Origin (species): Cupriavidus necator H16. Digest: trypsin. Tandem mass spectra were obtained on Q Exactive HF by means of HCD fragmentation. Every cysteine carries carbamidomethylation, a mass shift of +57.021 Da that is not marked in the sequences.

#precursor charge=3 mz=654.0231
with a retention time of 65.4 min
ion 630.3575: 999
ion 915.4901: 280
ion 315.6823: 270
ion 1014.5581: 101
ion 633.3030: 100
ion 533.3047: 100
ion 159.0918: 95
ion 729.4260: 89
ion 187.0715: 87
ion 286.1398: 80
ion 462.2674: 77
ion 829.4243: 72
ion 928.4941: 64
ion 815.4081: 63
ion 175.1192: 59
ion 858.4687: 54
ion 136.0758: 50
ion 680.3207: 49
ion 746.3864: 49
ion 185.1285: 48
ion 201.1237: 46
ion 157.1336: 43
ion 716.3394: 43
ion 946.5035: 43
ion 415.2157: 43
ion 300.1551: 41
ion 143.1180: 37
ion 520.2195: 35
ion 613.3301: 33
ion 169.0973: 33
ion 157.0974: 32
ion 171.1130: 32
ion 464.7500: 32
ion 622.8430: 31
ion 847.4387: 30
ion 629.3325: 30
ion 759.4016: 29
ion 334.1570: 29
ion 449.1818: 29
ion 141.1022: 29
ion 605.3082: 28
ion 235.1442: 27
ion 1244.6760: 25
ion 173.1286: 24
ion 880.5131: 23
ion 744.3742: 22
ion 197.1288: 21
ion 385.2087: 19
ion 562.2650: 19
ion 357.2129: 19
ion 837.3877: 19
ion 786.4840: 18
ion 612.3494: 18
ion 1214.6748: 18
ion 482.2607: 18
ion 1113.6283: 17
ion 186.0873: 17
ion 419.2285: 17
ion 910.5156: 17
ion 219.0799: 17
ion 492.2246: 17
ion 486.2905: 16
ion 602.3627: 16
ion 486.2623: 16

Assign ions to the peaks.
y1 at 175.1192; y4 at 462.2674; y5 at 533.3047; y6 at 630.3575; y6++ at 315.6823; y7 at 729.4260; y8 at 858.4687; y9 at 915.4901; y10 at 1014.5581; y11 at 1113.6283; y12 at 1214.6748; b2 at 185.1285; b3 at 300.1551; b5 at 633.3030; b6 at 746.3864; b7 at 847.4387; b8 at 946.5035; y6-H2O at 612.3494; y6-NH3 at 613.3301; b7-H2O at 829.4243; b8-H2O at 928.4941; a2 at 157.1336; a5 at 605.3082; internal PA-CO at 141.1022; internal VG at 157.0974; internal PA at 169.0973; internal TV-CO at 173.1286; internal AD at 187.0715; internal VP at 197.1288; internal TV at 201.1237; internal VGE at 286.1398; internal FW at 334.1570; internal TVVG at 357.2129; internal VVGE at 385.2087; internal DFW at 449.1818; internal ADFW at 520.2195; internal DFWI at 562.2650; immonium W at 159.0918

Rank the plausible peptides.
- IADFWITVVGEVPASTVR, 0.99

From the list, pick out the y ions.
y1, y4, y5, y6, y7, y8, y9, y10, y11 and y12.

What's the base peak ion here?
m/z 630.3575 represents y6, namely the last 6 residues (PASTVR), charge 1+.

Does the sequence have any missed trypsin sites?
None.